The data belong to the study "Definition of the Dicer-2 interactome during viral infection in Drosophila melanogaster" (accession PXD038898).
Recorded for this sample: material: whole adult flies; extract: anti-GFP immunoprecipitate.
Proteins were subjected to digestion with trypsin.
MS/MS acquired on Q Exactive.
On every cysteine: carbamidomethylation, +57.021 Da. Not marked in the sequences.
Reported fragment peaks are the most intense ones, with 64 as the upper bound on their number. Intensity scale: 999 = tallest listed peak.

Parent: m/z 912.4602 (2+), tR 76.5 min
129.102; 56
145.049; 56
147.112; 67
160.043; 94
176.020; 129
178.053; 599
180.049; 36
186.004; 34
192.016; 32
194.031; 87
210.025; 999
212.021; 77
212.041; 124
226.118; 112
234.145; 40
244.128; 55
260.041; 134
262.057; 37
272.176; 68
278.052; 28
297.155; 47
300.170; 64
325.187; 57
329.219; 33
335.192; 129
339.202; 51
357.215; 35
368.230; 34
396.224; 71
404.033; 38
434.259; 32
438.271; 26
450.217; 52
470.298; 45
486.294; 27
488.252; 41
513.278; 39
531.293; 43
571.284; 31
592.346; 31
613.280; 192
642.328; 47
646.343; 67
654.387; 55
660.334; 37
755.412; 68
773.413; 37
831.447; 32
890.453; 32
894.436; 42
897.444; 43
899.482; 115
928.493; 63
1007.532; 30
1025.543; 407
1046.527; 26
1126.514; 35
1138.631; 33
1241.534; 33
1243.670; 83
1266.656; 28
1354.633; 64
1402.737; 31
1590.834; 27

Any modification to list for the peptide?
No reportable modification.

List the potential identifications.
AATLLLDNDHNPDVTSK [almost certain, 99%]

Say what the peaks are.
147.112: y1
234.145: y2
335.192: y3
434.259: y4
646.343: y6
897.444: y8
1126.514: y10
1241.534: y11
1354.633: y12
244.128: b3
357.215: b4
470.298: b5
129.102: y1-H2O
226.118: b3-H2O
339.202: b4-H2O
1046.527: b10-H2O
329.219: a4

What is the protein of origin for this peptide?
Ankyrin 2, isoform U (Ank2, M9MRX4), residues 187 to 203 (other genes whose proteins hold it: 1).